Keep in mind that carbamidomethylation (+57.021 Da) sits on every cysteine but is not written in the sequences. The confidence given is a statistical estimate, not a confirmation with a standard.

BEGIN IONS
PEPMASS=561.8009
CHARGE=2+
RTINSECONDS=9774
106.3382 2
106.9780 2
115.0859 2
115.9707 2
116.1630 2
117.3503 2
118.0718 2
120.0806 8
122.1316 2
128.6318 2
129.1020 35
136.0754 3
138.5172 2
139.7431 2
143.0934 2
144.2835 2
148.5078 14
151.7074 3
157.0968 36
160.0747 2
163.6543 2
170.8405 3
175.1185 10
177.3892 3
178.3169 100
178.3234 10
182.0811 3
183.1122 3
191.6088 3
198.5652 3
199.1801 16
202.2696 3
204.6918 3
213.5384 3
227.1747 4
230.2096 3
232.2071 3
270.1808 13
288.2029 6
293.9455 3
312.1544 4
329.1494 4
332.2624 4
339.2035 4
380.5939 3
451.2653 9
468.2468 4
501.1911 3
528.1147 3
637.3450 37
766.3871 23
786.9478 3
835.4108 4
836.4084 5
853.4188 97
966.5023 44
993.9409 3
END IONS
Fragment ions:
* 129.1020 = a1
* 136.0754 = immonium Y
* 157.0968 = b1
* 175.1185 = y1
* 270.1808 = b2
* 288.2029 = y2
* 339.2035 = b3-H2O
* 451.2653 = y3
* 468.2468 = b4-H2O
* 637.3450 = y4
* 766.3871 = y5
* 853.4188 = y6
* 966.5023 = y7
Assignment: [+43.0058]-LLSEWYLR, 0.90
Modifications: carbamylation on the N-terminus | Theoretical neutral mass: 1121.5869 Da | Error: +0.3 ppm | Cleavages seen: 7 of 7 | Residues the ladder does not order: none

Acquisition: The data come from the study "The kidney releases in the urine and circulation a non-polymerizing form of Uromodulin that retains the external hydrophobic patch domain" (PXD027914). Sample details: organism: Homo sapiens; method: Orbitrap Fusion Lumos, trypsin digest, EThcD. Enzyme: trypsin. Precursor fragmentation: HCD.